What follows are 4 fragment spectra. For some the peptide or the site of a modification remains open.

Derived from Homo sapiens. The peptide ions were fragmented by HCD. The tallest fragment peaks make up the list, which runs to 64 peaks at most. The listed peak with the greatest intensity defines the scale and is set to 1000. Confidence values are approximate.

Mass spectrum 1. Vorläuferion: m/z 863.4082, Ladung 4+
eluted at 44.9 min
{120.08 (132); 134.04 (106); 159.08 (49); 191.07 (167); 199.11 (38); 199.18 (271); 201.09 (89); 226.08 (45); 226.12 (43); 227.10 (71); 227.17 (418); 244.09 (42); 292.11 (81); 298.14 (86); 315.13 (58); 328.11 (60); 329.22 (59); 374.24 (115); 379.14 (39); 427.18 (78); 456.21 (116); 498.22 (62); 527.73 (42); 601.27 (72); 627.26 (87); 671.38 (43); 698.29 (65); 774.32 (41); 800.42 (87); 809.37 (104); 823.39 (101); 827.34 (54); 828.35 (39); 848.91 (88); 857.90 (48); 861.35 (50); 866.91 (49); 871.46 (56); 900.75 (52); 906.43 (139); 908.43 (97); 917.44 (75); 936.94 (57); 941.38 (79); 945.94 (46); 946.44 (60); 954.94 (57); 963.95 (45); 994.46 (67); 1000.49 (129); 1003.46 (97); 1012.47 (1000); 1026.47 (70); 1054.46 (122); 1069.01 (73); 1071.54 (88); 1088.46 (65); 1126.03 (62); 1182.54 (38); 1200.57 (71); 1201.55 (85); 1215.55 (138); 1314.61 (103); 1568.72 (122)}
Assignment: LLFPEAEAEAENLPDDKPQQPTRPQEQSTGD
Match confidence: 99%
Lower-ranked matches: n/a
PTMs: none
Chemical formula: C147H228N40O56
Residues whose order the peaks leave open: P4-A6, P18-Q20, P21-R23, P24-Q27
Peak annotations:
- 134.04: y1+
- 191.07: y2+
- 292.11: y3+
- 379.14: y4+
- 861.35: y8+
- 1215.55: y11+
- 1568.72: y14+
- 848.91: y15++
- 906.43: y16++
- 963.95: y17++
- 1012.47: y18++
- 1069.01: y19++
- 1126.03: y20++
- 1026.47: y28+++
- 227.17: b2+
- 374.24: b3+
- 671.38: b6+
- 800.42: b7+
- 871.46: b8+
- 1000.49: b9+
- 1071.54: b10+
- 1200.57: b11+
- 1314.61: b12+
- 954.94: y17-H2O++
- 1003.46: y18-H2O++
- 199.18: a2+
- 159.08: internal TG
- 199.11: internal PT
- 201.09: internal EA
- 226.08: internal EN-H2O
- 226.12: internal PQ
- 227.10: internal PE
- 244.09: internal EN
- 298.14: internal PEA
- 315.13: internal AEN
- 328.11: internal PDD
- 427.18: internal PEAE
- 456.21: internal PDDK
- 498.22: internal PEAEA
- 627.26: internal PEAEAE
- 120.08: immonium F

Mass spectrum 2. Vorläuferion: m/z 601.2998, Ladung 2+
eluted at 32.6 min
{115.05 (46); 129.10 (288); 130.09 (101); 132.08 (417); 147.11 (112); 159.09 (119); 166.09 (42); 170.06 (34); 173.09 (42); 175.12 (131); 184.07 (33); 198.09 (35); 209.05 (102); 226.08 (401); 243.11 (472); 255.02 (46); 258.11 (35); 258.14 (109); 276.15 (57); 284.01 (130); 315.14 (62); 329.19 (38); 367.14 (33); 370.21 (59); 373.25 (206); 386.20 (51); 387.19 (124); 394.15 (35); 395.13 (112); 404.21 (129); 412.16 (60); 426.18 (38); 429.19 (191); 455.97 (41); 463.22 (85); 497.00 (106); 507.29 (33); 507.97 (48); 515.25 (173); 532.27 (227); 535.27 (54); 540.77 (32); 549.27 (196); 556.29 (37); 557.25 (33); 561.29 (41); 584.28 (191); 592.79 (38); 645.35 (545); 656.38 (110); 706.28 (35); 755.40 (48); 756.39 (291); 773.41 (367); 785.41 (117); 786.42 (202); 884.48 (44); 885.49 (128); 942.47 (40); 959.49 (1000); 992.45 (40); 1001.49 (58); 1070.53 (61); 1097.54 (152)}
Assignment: NQWQLQQEK
Match confidence: 99%
Lower-ranked matches: n/a
PTMs: none
Chemical formula: C52H80N16O17
Residues whose order the peaks leave open: N1-Q2
Peak annotations:
- 147.11: y1+
- 276.15: y2+
- 404.21: y3+
- 532.27: y4+
- 645.35: y5+
- 773.41: y6+
- 959.49: y7+
- 243.11: b2+
- 429.19: b3+
- 557.25: b4+
- 129.10: y1-H2O+
- 130.09: y1-NH3+
- 258.14: y2-H2O+
- 386.20: y3-H2O+
- 387.19: y3-NH3+
- 515.25: y4-NH3+
- 755.40: y6-H2O+
- 756.39: y6-NH3+
- 942.47: y7-NH3+
- 1070.53: y8-NH3+
- 535.27: y8-H2O++
- 226.08: b2-NH3+
- 412.16: b3-NH3+
- 592.79: precursor-NH3++
- 258.11: internal QE
- 315.14: internal QW
- 370.21: internal QLQ
- 159.09: immonium W

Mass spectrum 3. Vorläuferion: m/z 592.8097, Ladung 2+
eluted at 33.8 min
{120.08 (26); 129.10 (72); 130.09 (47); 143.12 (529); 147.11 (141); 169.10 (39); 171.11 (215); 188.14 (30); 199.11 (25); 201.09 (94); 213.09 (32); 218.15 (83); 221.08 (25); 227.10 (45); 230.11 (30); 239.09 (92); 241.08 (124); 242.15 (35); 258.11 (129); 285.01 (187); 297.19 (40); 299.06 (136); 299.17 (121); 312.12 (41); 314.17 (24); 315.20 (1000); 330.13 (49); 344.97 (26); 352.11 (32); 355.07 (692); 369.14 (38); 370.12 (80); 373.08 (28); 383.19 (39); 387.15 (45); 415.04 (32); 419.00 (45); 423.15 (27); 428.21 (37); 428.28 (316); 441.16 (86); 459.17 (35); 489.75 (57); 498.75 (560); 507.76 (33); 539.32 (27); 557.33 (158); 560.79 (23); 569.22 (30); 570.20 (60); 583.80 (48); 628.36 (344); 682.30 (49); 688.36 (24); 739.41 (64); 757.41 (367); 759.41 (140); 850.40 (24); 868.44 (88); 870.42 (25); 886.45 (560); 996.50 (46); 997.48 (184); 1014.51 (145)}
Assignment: GLQEEAELPAK
Match confidence: 99%
Lower-ranked matches: n/a
PTMs: none
Chemical formula: C51H85N13O19
Residues whose order the peaks leave open: G1-L2
Peak annotations:
- 147.11: y1+
- 218.15: y2+
- 315.20: y3+
- 428.28: y4+
- 557.33: y5+
- 628.36: y6+
- 757.41: y7+
- 886.45: y8+
- 1014.51: y9+
- 507.76: y9++
- 171.11: b2+
- 299.17: b3+
- 428.21: b4+
- 870.42: b8+
- 129.10: y1-H2O+
- 130.09: y1-NH3+
- 297.19: y3-H2O+
- 539.32: y5-H2O+
- 868.44: y8-H2O+
- 996.50: y9-H2O+
- 997.48: y9-NH3+
- 498.75: y9-H2O++
- 143.12: a2+
- 583.80: precursor-H2O++
- 169.10: internal PA
- 201.09: internal EA
- 230.11: internal QE-CO
- 242.15: internal LQ
- 258.11: internal QE
- 312.12: internal EEA-H2O
- 314.17: internal AEL
- 330.13: internal EEA
- 369.14: internal QEE-H2O
- 387.15: internal QEE
- 459.17: internal EEAE

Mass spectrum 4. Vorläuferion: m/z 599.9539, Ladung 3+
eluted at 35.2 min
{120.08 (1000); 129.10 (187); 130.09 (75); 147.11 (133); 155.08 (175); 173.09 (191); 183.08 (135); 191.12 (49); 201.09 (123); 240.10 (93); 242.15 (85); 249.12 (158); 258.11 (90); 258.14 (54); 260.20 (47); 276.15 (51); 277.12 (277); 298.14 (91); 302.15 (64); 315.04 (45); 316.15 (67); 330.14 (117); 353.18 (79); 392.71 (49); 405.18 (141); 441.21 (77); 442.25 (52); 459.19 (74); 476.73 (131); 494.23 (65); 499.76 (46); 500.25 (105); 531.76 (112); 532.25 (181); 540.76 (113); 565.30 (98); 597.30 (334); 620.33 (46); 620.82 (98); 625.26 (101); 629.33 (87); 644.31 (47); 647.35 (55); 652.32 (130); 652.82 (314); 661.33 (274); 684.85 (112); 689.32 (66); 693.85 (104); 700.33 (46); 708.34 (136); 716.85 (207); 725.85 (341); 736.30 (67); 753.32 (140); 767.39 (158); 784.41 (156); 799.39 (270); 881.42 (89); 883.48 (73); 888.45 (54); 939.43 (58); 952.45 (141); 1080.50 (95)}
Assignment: EAFEQLQAKKQM[+15.9949]AME
Match confidence: 50%
Lower-ranked matches: EAFEQLQAKKQMAM[+15.9949]E (45%)
The doubt is over which residue is modified.
Peak annotations (first sequence):
- 753.32: y6+
- 881.42: y7+
- 441.21: y7++
- 952.45: y8+
- 476.73: y8++
- 1080.50: y9+
- 540.76: y9++
- 597.30: y10++
- 661.33: y11++
- 725.85: y12++
- 799.39: y13++
- 201.09: b2+
- 689.32: y6-CH4SO+
- 736.30: y6-NH3+
- 888.45: y8-CH4SO+
- 531.76: y9-H2O++
- 532.25: y9-NH3++
- 565.30: y10-CH4SO++
- 629.33: y11-CH4SO++
- 652.32: y11-H2O++
- 652.82: y11-NH3++
- 693.85: y12-CH4SO++
- 716.85: y12-H2O++
- 767.39: y13-CH4SO++
- 183.08: b2-H2O+
- 330.14: b3-H2O+
- 459.19: b4-H2O+
- 700.33: b6-H2O+
- 173.09: a2+
- 240.10: internal EQ-H2O
- 242.15: internal QL
- 249.12: internal FE-CO
- 258.11: internal EQ
- 277.12: internal FE
- 405.18: internal FEQ
- 120.08: immonium F